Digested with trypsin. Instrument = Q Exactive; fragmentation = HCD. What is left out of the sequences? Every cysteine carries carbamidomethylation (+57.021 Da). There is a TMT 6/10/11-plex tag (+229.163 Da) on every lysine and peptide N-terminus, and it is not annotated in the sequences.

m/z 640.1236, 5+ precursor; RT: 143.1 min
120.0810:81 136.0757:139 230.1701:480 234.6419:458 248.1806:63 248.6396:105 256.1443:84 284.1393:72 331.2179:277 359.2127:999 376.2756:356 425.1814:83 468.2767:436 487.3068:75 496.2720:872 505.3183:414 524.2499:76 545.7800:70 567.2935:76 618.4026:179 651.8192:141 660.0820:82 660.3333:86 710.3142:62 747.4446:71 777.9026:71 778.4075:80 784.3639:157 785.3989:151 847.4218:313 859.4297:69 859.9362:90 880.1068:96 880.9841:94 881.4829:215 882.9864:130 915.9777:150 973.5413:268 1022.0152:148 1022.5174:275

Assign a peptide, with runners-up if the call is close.
EHPWEVM(+15.99)PDLYFYRDPEEIEK
Assignment confidence: 0.90

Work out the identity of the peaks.
120.0810 [imm F]; 136.0757 [imm Y]; 230.1701 [tag ion]; 248.6396 [b2++]; 256.1443 [internal PW-CO]; 284.1393 [internal PW]; 331.2179 [a1]; 359.2127 [b1]; 376.2756 [y1]; 468.2767 [a2]; 487.3068 [y2-H2O]; 496.2720 [b2]; 505.3183 [y2]; 618.4026 [y3]; 747.4446 [y4]; 777.9026 [y10++]; 778.4075 [y10++ iso1]; 859.4297 [y11++]; 859.9362 [y11++ iso1]; 915.9777 [y12++]; 973.5413 [y6]; 1022.0152 [y14++]; 1022.5174 [y14++ iso1]

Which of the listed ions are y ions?
y1, y2, y3, y4, y6, y10, y11, y12 and y14.